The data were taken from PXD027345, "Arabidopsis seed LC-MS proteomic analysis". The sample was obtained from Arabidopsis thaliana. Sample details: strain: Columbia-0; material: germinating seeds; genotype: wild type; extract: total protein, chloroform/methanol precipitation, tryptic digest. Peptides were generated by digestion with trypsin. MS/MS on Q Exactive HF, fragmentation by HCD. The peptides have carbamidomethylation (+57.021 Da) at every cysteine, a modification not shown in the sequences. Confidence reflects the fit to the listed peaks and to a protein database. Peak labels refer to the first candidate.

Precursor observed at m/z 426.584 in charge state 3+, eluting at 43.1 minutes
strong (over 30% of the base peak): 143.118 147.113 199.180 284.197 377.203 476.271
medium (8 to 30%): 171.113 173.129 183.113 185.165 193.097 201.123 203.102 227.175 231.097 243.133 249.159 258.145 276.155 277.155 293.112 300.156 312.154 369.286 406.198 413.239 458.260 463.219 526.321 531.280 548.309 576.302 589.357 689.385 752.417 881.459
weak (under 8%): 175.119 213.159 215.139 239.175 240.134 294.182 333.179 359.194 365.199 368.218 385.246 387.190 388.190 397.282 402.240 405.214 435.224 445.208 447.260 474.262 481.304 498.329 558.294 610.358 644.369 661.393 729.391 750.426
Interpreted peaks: y1+ +K 147.113; y2+ +E 276.155; y3+ +T 377.203; y4+ +V 476.271; y5+ +I 589.357; y6+ +Y 752.417; y7+ +E 881.459; b2+ +LI 227.175; b3+ +G 284.197; b4+ +L 397.282; b5+ +E 526.321; b6+ +Y 689.385; y2-H2O+ 258.145; y3-H2O+ 359.194; y4-H2O+ 458.260; a2+ 199.180; a4+ 369.286; a5+ 498.329; a6+ 661.393; int(IG-CO) 143.118; int(IG) 171.113; int(VT-CO) 173.129; int(VT-H2O) 183.113; int(IV-CO) 185.165; int(VT) 201.123; int(TE-CO) 203.102; int(IV) 213.159; int(LE-CO) 215.139; int(TE) 231.097; int(LE) 243.133; int(YI-CO) 249.159; int(YI) 277.155; int(EY) 293.112; int(GLE) 300.156; int(LEY) 406.198; int(IGLE) 413.239; int(GLEY) 463.219
Candidates, best first: {"LIGLEYIVTEK": "firm"}
PTMs: none | Elemental formula: C60H100N12O18 | Matched intensity: 81% | Backbone bonds with an ion: 9 of 10 | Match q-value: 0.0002 | Protein: Oil body-associated protein 1A (OBAP1A, Q9ZVY7) | Residues: 89-99 | Taxon: Arabidopsis thaliana | Residues whose order the peaks leave open: none